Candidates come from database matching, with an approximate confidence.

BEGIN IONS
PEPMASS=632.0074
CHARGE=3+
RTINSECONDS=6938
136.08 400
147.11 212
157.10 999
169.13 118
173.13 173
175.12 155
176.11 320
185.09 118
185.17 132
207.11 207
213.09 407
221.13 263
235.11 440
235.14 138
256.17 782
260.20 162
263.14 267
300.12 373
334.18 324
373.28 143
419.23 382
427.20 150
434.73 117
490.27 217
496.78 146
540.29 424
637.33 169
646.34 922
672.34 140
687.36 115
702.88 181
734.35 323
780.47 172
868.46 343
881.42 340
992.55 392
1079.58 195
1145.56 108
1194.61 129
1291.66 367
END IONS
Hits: {"[Carbamyl]-IVYALPDSPDGNHVLLK": "90%"}
Chemical formula: C86H136N22O26
Calculated monoisotopic mass: 1892.9996 Da
Precursor error: +0.4 ppm
Backbone bonds with an ion: 12 of 16
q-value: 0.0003
Protein: PurE domain-containing protein (NEMVEDRAFT_v1g142804, A7T273)
Protein positions: 14-30
Observed mass: 1893.000 Da
Order taken from the database: P9-D10, G11-V14
Annotated peaks: imm. Y at 136.08, y1 at 147.11, b1 at 157.10, int SP at 185.09, int YA-CO at 207.11, int PD at 213.09, int YA at 235.11, int VY-CO at 235.14, b2 at 256.17, y2 at 260.20, int VY at 263.14, int PDS at 300.12, int VYA at 334.18, y3 at 373.28, b3 at 419.23, b4 at 490.27, y9++ at 496.78, y10++ at 540.29, y12-H2O++ at 637.33, y12++ at 646.34, y13++ at 702.88, y7 at 780.47, y9 at 992.55, y10 at 1079.58, y11 at 1194.61, y12 at 1291.66

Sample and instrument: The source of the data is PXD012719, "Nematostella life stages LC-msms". The biological source of the sample is Nematostella vectensis. Protease: trypsin. Instrument: Q Exactive, HCD.